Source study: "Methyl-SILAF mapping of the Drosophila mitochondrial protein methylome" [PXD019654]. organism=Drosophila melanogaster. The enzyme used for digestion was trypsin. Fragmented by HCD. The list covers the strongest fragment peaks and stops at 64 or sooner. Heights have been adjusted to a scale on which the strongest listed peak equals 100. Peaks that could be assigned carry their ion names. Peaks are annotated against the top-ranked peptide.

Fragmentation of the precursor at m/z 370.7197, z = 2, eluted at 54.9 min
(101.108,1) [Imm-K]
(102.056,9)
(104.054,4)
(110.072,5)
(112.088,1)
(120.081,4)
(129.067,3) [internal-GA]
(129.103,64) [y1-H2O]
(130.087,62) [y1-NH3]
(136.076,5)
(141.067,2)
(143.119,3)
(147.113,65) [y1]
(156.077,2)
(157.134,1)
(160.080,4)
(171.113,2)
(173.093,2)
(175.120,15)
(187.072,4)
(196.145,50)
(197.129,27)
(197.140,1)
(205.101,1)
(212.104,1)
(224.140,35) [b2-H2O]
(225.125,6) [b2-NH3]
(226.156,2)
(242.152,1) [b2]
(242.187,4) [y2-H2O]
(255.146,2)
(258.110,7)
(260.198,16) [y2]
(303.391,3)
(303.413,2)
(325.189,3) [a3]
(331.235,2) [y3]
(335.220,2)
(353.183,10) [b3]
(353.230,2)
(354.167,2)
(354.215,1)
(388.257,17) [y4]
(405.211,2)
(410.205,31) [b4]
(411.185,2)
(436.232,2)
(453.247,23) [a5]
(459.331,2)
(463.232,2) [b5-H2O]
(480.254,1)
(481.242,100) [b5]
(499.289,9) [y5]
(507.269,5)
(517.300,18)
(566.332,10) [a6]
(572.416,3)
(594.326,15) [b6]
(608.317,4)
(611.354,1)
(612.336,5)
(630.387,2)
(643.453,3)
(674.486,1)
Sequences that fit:
* QLE[Dehydrated]GALK (weak)
Measured neutral mass: 739.425 Da